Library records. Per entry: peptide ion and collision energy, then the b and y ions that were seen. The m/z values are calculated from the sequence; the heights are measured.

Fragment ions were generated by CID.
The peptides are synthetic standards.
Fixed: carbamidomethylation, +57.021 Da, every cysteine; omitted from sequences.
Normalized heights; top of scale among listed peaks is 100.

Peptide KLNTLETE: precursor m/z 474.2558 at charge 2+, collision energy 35
148.060,22% <y1>
242.186,4% <b2>
249.108,73% <y2>
356.229,11% <b3>
378.151,28% <y3>
400.729,11% <b7²⁺>
457.277,18% <b4>
491.235,10% <y4>
570.361,49% <b5>
592.282,12% <y5>
699.404,100% <b6>
706.325,7% <y6>
800.451,56% <b7>

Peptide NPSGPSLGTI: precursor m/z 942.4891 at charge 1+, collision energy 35
403.255,2% <y4>
453.209,2% <b5>
490.287,2% <y5>
540.241,6% <b6>
587.340,87% <y6>
644.361,100% <y7>
653.325,18% <b7>
710.347,12% <b8>
731.393,40% <y8>
811.394,38% <b9>
828.446,89% <y9>

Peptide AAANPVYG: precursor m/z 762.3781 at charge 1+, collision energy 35
239.103,3% <y2>
328.162,2% <b4>
425.214,2% <b5>
435.224,56% <y4>
524.283,46% <b6>
549.267,9% <y5>
620.304,3% <y6>
687.346,100% <b7>

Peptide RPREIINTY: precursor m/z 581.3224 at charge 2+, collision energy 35
182.081,13% <y1>
254.161,53% <b2>
270.156,29% <b4²⁺>
283.129,37% <y2>
326.698,28% <b5²⁺>
383.240,33% <b6²⁺>
397.172,11% <y3>
410.262,70% <b3>
440.262,90% <b7²⁺>
454.745,14% <y7²⁺>
490.785,100% <b8²⁺>
503.272,1% <y8²⁺>
510.256,5% <y4>
539.305,7% <b4>
623.340,10% <y5>
652.389,10% <b5>
752.383,2% <y6>
765.473,10% <b6>
879.516,7% <b7>
908.484,71% <y7>
980.564,3% <b8>
1005.536,69% <y8>

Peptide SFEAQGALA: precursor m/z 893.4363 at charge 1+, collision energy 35
459.256,2% <y5>
530.293,4% <y6>
563.246,5% <b5>
620.267,3% <b6>
691.305,32% <b7>
804.389,100% <b8>
806.404,6% <y8>

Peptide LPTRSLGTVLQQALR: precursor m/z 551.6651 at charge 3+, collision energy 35
175.119,8% <y1>
211.144,1% <b2>
244.153,2% <y4²⁺>
288.203,19% <y2>
308.182,10% <y5²⁺>
334.708,3% <b6²⁺>
359.240,29% <y3>
363.219,1% <b7²⁺>
364.724,29% <y6²⁺>
414.259,14% <y7²⁺>
463.277,48% <b9²⁺>
464.782,5% <y8²⁺>
468.293,3% <b4>
487.299,59% <y4>
493.293,3% <y9²⁺>
519.819,37% <b10²⁺>
555.325,1% <b5>
583.848,43% <b11²⁺>
615.357,100% <y5>
647.878,29% <b12²⁺>
668.409,6% <b6>
671.402,1% <y12²⁺>
683.396,35% <b13²⁺>
721.926,16% <y13²⁺>
725.430,7% <b7>
728.441,70% <y6>
739.938,28% <b14²⁺>
770.452,17% <y14²⁺>
826.478,15% <b8>
827.510,13% <y7>
925.547,28% <b9>
985.579,2% <y9>
1038.631,7% <b10>
1166.689,2% <b11>

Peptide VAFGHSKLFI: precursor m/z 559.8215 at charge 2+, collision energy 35
171.113,3% <b2>
279.170,15% <y2>
300.150,1% <b6²⁺>
318.181,2% <b3>
372.724,5% <y6²⁺>
375.203,2% <b4>
392.254,3% <y3>
401.235,5% <y7²⁺>
420.740,4% <b8²⁺>
474.769,46% <y8²⁺>
494.274,100% <b9²⁺>
510.287,15% <y9²⁺>
512.262,9% <b5>
520.349,6% <y4>
599.294,2% <b6>
607.381,9% <y5>
727.389,9% <b7>
744.440,9% <y6>
801.462,9% <y7>
840.473,27% <b8>
948.530,7% <y8>
987.541,8% <b9>